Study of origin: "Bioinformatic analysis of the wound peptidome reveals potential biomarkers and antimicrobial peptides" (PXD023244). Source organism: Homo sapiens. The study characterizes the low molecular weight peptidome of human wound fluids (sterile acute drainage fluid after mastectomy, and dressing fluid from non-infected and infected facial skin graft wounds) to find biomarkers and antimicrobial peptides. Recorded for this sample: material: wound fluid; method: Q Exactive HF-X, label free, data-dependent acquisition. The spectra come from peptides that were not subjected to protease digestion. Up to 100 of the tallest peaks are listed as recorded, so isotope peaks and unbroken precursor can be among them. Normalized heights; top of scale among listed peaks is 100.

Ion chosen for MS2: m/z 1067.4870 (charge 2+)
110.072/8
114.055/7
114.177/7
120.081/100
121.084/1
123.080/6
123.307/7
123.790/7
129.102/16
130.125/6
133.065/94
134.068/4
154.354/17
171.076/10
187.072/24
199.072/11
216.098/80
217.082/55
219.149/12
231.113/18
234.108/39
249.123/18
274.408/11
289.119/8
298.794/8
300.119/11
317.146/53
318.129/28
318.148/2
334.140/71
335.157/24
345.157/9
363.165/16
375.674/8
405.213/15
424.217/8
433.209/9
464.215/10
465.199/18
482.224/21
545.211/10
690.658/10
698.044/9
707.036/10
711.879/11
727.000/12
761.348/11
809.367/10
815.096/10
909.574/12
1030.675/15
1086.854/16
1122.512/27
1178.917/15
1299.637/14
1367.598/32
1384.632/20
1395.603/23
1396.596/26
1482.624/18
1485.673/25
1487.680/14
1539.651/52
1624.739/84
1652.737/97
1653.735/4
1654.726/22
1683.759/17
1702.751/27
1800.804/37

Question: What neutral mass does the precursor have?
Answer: 2132.959 Da, i.e. (m/z − 1.00728) × 2.

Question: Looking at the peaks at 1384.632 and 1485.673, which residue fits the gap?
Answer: Difference 101.041, in line with threonine (T) (residue mass 101.048).

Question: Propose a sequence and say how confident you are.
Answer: GEFVSETESRGSESGIFTNT (confidence 99%)

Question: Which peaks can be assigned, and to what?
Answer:
120.081 → imm(F)
121.084 → imm(F) iso1
187.072 → b2
216.098 → y2-H2O
217.082 → y2-NH3
231.113 → int FT-H2O
234.108 → y2
249.123 → int FT
317.146 → y3-H2O
318.129 → y3-NH3
318.148 → y3-H2O iso1
334.140 → b3
335.157 → y3
345.157 → int FTN-H2O
363.165 → int FTN
405.213 → a4
433.209 → b4
464.215 → y4-H2O
465.199 → y4-NH3
482.224 → y4
1122.512 → b10
1367.598 → y13-NH3
1384.632 → y13
1395.603 → b13
1396.596 → b13 iso1
1482.624 → b14
1485.673 → y14
1539.651 → b15
1624.739 → a16
1652.737 → b16
1653.735 → b16 iso1
1683.759 → y16-H2O
1800.804 → y17

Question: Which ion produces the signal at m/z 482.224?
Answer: m/z 482.224: y4, the last 4 residues (FTNT), charge 1+.

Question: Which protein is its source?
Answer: Fibrinogen alpha chain (FGA, P02671), residues 538 to 557.